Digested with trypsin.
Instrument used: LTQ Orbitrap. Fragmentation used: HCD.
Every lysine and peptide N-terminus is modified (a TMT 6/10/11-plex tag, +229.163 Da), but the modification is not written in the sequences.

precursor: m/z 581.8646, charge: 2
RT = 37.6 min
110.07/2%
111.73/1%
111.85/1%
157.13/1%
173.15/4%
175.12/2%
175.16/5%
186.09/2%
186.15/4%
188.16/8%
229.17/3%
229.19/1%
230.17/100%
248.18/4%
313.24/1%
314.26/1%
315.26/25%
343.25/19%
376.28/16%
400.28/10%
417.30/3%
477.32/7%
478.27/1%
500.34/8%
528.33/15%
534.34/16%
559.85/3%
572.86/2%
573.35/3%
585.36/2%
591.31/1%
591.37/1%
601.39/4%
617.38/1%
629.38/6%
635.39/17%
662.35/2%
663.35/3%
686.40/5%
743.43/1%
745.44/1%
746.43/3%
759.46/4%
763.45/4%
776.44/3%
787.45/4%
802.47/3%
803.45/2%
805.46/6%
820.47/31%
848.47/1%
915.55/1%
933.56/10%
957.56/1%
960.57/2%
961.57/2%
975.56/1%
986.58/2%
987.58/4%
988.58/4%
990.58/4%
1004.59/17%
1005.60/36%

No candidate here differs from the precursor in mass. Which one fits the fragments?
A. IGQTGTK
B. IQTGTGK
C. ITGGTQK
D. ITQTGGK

IGQTGTK (A). Per candidate, the matched b and y ions number 12 for A, 7 for B, 4 for C and 5 for D.

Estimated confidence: 0.99
Peak identities:
* 230.17 = whole tag
* 820.47 = y6+
* 315.26 = a1+
* 343.25 = b1+
* 635.39 = y4+
* 534.34 = y3+
* 376.28 = y1+
* 528.33 = b3+
* 400.28 = b2+
* 500.34 = a3+
* 477.32 = y2+
* 629.38 = b4+
* 686.40 = b5+
* 787.45 = b6+
* 763.45 = y5+
* 601.39 = a4+
* 759.46 = a6+
* 573.35 = parent-NH3++
* 746.43 = y5-NH3+
* 802.47 = y6-H2O+
* 572.86 = parent-H2O++
* 803.45 = y6-NH3+
* 186.09 = GQ internal
* 745.44 = y5-H2O+
* 617.38 = y4-H2O+